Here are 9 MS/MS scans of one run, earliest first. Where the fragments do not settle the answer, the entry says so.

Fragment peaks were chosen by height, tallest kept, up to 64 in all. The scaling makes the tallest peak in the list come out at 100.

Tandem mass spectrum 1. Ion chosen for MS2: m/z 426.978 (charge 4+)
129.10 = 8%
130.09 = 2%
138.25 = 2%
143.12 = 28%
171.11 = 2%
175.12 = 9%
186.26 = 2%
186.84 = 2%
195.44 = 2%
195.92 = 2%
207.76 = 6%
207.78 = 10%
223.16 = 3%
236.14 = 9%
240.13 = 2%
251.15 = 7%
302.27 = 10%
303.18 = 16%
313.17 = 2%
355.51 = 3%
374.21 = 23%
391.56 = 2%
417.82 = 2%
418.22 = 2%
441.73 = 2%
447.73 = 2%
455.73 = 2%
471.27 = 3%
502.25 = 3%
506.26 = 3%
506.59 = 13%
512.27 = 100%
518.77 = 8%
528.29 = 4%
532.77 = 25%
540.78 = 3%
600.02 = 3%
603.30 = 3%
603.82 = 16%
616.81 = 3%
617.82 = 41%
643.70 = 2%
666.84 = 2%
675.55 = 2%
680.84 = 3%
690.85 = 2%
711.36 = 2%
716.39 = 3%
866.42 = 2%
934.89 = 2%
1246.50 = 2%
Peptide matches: none found

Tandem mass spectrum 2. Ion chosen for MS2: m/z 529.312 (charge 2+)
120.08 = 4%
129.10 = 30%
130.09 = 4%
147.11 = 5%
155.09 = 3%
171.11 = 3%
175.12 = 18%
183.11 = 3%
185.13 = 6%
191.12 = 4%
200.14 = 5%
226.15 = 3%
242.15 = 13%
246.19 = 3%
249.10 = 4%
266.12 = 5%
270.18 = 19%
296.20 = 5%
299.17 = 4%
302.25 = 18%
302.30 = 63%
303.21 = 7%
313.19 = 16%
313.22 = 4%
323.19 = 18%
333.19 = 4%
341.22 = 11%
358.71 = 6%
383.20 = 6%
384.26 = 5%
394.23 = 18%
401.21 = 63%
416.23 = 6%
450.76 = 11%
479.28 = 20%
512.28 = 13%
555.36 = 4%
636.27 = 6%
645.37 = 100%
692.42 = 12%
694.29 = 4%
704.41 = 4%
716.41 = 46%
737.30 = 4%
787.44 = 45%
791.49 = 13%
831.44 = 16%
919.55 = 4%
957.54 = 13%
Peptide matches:
  VGLAAPSKASR picked at isotope +1 0.99
Identified fragments:
ion	m/z
y1 +R	175.12
y3 +AS	333.19
y6 +PSK	645.37
y6^2	323.19
y7 +A	716.41
y7^2	358.71
y8 +A	787.44
y8^2	394.23
y9^2 +L	450.76
y10^2 +G	479.28
b3 +VGL	270.18
b4 +A	341.22
a2	129.10
a4	313.22
int. GL	171.11
int. LA	185.13
int. KA	200.14
int. GLA	242.15
int. PSK	313.19

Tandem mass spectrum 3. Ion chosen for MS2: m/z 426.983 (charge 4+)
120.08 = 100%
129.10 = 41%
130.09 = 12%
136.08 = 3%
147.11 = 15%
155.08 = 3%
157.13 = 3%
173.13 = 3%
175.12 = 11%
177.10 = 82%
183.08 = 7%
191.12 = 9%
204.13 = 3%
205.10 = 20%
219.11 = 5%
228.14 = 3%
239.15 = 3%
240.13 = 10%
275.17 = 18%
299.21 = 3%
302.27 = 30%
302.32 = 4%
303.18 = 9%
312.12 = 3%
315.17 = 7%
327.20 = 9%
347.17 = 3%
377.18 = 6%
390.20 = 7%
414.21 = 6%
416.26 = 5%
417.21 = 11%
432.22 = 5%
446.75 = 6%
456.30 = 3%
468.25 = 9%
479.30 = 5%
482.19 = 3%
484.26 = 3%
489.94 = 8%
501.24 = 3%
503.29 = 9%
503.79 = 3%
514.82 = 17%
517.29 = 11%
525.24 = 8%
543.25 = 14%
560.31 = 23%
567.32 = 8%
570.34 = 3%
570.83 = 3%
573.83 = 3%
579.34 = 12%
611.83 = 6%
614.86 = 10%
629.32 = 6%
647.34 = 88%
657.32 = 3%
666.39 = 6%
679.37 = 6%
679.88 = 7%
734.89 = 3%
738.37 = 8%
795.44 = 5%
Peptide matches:
  FAQEAEAARVDLQKK picked at isotope +1 0.95
Identified fragments:
ion	m/z
y1 +K	147.11
y8^2	479.30
y9^2 +A	514.82
y10^2 +E	579.34
y11^2 +A	614.86
y12^2 +E	679.37
b2 +FA	219.11
b3 +Q	347.17
y1-18	129.10
y1-17	130.09
y10-18^2	570.34
y13-17^2	734.89
a2	191.12
immonium F	120.08
y12^2 iso1	679.88

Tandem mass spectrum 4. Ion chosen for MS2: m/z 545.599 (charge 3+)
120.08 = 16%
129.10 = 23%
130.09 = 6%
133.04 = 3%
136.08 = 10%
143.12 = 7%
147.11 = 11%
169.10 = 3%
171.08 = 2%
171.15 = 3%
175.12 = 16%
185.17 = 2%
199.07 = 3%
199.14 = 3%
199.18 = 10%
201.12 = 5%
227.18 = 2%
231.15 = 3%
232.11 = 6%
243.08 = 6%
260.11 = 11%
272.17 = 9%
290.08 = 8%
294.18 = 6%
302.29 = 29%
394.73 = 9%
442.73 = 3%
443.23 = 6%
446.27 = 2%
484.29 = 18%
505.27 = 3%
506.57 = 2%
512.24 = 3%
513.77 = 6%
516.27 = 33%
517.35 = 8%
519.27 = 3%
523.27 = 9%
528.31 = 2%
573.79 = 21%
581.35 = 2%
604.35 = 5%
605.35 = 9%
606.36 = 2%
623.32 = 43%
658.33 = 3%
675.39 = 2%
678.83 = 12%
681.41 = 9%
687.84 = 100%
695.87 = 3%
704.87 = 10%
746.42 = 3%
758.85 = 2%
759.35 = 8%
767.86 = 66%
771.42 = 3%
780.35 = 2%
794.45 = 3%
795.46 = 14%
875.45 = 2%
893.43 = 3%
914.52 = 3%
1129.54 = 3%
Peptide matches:
  VC(cam)EVDNELRIC(cam)AR picked at isotope +1 0.99
Identified fragments:
ion	m/z
y1 +R	175.12
y4 +IC(cam)A	519.27
y6^2 +LR	394.73
y8^2 +NE	516.27
y9^2 +D	573.79
y10^2 +V	623.32
y11^2 +E	687.84
y12^2 +C(cam)	767.86
y12^3	512.24
b2 +VC(cam)	260.11
y6-17	771.42
y9-17	1129.54
y11-18^2	678.83
y12-18^2	758.85
y12-17^2	759.35
a2	232.11
int. C(cam)E	290.08
immonium C(cam)	133.04

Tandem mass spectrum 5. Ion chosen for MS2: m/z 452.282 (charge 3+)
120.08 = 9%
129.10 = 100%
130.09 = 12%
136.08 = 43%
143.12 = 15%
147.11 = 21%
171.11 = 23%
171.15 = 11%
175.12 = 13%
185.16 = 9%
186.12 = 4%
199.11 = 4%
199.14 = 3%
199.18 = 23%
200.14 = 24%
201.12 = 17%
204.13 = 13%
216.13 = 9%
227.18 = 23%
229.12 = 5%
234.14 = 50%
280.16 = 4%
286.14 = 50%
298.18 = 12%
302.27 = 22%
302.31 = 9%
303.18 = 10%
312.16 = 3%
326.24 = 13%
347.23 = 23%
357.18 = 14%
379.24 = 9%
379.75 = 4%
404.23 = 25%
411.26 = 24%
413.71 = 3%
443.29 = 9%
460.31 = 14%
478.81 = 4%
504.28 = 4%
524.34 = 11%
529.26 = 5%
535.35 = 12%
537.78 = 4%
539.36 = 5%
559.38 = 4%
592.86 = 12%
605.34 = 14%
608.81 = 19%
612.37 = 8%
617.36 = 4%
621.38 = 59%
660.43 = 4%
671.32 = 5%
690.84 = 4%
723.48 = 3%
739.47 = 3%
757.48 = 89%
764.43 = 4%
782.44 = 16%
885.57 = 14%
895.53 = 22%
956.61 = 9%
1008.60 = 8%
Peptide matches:
  LGN(deam)LAKPTVIISK 0.99
Identified fragments:
ion	m/z
y1 +K	147.11
y2 +S	234.14
y3 +I	347.23
y4 +I	460.31
y5 +V	559.38
y6 +T	660.43
y7 +P	757.48
y7^2	379.24
y8 +K	885.57
y8^2	443.29
y9 +A	956.61
y9^2	478.81
y10^2 +L	535.35
y11^2 +N(deam)	592.86
y12^2 +G	621.38
b2 +LG	171.11
b3 +N(deam)	286.14
b9	895.53
b10 +I	1008.60
y1-18	129.10
y1-17	130.09
y2-18	216.13
y7-18	739.47
y12-18^2	612.37
a2	143.12
int. PT	199.11
int. II-28	199.18
int. AK	200.14
int. TV	201.12
int. II	227.18
int. N(deam)L	229.12
int. PTV-18	280.16
int. PTV	298.18
int. VII	326.24
int. GN(deam)LA	357.18
int. PTVI	411.26
int. PTVII	524.34

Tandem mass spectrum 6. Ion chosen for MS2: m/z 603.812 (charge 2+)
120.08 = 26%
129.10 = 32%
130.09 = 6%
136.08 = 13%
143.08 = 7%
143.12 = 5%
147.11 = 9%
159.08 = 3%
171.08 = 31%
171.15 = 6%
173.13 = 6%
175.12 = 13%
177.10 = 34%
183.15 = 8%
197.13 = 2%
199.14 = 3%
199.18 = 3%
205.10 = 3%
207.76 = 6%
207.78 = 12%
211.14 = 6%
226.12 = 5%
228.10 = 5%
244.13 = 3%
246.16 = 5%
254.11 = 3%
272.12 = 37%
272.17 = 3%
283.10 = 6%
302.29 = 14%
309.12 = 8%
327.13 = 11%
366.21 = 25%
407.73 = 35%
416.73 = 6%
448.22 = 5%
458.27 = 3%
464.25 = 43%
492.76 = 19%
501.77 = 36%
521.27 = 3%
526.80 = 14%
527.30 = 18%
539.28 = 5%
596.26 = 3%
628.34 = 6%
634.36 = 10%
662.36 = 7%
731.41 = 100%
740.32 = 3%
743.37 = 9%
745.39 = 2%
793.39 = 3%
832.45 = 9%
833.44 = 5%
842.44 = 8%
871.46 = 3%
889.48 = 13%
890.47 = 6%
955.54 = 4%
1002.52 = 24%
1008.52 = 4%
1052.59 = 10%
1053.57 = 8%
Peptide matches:
  GFP(ox)GTPGLP(ox)GFK 0.75
  something else 0.25
Identified fragments:
ion	m/z
y1 +K	147.11
y4 +P(ox)GF	464.25
y6 +GL	634.36
y7 +P	731.41
y7^2	366.21
y8 +T	832.45
y8^2	416.73
y9 +G	889.48
y10 +P(ox)	1002.52
y10^2	501.77
b2 +GF	205.10
b8	743.37
y1-18	129.10
y1-17	130.09
y8-18^2	407.73
y9-18	871.46
y10-18^2	492.76
a2	177.10
int. P(ox)G-28	143.08
int. GT	159.08
int. P(ox)G	171.08
int. P(ox)GT-18	254.11
int. P(ox)GT	272.12
immonium F	120.08

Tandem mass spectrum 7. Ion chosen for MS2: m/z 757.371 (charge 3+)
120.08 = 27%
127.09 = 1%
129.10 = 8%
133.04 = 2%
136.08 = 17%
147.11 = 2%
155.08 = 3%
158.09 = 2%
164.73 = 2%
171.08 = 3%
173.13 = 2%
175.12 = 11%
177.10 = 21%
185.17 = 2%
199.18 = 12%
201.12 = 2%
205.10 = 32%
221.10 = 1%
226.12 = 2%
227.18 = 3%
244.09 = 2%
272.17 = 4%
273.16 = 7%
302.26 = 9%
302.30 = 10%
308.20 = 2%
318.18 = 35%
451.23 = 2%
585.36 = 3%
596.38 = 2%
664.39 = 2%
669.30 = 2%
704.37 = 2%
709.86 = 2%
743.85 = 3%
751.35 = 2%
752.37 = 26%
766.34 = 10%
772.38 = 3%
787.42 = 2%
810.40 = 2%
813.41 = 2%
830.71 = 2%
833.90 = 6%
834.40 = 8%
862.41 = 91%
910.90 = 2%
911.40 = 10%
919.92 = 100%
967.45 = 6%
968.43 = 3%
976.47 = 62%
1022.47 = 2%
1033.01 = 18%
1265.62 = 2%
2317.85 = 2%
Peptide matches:
  GFLIDGYPREVQQGEEFER picked at isotope +1 0.99
Identified fragments:
ion	m/z
y1 +R	175.12
y3 +FE	451.23
y3^2	226.12
y6 +GEE	766.34
y8 +QQ	1022.47
y12^2	752.37
y13^2 +Y	833.90
y14^2 +G	862.41
y15^2 +D	919.92
y16^2 +I	976.47
y17^2 +L	1033.01
b2 +GF	205.10
b3 +L	318.18
y1-17	158.09
y12-17^2	743.85
y15-17^2	911.40
y16-18^2	967.45
b14-17^2	772.38
a2	177.10
int. LI-28	199.18
int. LI	227.18
immonium F	120.08
immonium Y	136.08
y13^2 iso1	834.40

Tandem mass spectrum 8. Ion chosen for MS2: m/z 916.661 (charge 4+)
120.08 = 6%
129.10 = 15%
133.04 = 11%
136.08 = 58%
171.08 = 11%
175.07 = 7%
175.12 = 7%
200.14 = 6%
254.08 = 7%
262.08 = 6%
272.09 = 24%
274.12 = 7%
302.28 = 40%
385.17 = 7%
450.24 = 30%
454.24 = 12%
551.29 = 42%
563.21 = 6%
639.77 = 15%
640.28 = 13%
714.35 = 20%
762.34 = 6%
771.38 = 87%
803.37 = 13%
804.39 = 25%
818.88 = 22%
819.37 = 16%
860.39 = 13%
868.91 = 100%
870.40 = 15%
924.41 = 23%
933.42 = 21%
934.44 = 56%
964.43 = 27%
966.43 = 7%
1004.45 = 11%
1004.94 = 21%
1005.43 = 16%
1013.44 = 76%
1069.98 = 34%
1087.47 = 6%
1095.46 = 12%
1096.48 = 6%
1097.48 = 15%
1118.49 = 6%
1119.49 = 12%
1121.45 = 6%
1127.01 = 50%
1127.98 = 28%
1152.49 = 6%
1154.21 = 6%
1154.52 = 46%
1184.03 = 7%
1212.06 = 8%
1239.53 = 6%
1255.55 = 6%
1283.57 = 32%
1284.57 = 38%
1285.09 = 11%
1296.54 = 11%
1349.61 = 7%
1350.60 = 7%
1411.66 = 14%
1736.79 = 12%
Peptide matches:
  DSSLC(cam)KLC(cam)MGSGLNLC(cam)EPNNKEGYYGYTGAFR picked at isotope +2 0.99
Identified fragments:
ion	m/z
y1 +R	175.12
y4 +GAF	450.24
y5 +T	551.29
y6 +Y	714.35
y7 +G	771.38
y8 +Y	934.44
y10 +GY	1154.52
y11 +E	1283.57
y12 +K	1411.66
y15 +PNN	1736.79
y15^2	868.91
y16^2 +E	933.42
y17^2 +C(cam)	1013.44
y18^2 +L	1069.98
y19^2 +N	1127.01
y21^2 +GL	1212.06
y22^2 +S	1255.55
y24^2 +MG	1349.61
b5	563.21
b7 +KL	804.39
b8 +C(cam)	964.43
b9 +M	1095.46
b10 +G	1152.49
b11 +S	1239.53
b12 +G	1296.54
b14^2 +LN	762.34
b15^2 +L	818.88
y15-17^2	860.39
y16-18^2	924.41
y17-18^2	1004.45
y17-17^2	1004.94
y19-17^2	1118.49
b3-18	272.09
b4-18	385.17
b12-18^2	639.77
a2	175.07
int. LC(cam)	274.12
int. PNNK	454.24
immonium F	120.08
immonium C(cam)	133.04
immonium Y	136.08
y11 iso1	1284.57

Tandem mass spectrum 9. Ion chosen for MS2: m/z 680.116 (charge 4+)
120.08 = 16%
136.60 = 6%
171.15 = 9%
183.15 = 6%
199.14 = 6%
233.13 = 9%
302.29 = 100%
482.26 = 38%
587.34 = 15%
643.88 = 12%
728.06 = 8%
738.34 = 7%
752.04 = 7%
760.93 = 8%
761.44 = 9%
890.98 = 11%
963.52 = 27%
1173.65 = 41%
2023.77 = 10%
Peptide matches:
  VVPYFTQTPYSFLPLPTIKDAYR picked at isotope +1 0.90
Identified fragments:
ion	m/z
y8	963.52
y8^2	482.26
y10 +PL	1173.65
y10^2	587.34
y11^2 +L	643.88
y13^2 +SF	760.93
y15^2 +PY	890.98
b2 +VV	199.14
a2	171.15
int. PYFTQT	738.34
immonium F	120.08
y13^2 iso1	761.44

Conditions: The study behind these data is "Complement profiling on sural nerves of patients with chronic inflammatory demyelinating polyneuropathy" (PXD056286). Taxon: Homo sapiens. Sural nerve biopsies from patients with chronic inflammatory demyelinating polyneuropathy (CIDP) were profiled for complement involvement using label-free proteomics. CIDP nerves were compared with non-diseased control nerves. The proteins had been digested by trypsin. Acquired on Q Exactive HF with HCD.